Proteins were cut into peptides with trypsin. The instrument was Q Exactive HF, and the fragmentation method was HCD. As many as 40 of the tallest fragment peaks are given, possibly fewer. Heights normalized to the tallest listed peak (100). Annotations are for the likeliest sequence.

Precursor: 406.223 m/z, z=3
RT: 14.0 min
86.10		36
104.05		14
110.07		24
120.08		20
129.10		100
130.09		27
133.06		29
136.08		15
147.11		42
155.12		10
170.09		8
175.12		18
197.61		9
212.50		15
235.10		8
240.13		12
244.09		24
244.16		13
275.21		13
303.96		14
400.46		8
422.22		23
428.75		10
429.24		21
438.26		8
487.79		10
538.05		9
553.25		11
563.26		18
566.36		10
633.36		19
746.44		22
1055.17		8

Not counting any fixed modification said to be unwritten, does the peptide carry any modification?
Modifications to report: none.

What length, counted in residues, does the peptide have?
10 residues.

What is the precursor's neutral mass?
Applying (m/z − 1.00728) × 3 yields 1215.647 Da.

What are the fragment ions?
86.10 (L/I immonium), 129.10 (y1-H2O), 130.09 (y1-NH3), 147.11 (y1), 244.09 (b2), 275.21 (y2), 428.75 (y7-H2O^2+), 429.24 (y7-NH3^2+), 633.36 (y5), 746.44 (y6)

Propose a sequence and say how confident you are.
DQVQITQEKK
Probability correct: 99%

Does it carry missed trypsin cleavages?
1 missed: after K9.

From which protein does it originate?
Titin (Ttn, A2ASS6), residues 639 to 648.

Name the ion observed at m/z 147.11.
The signal at m/z 147.11 is annotated y1: the last residue (K), charge 1+.

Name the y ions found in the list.
y1, y2, y5 and y6.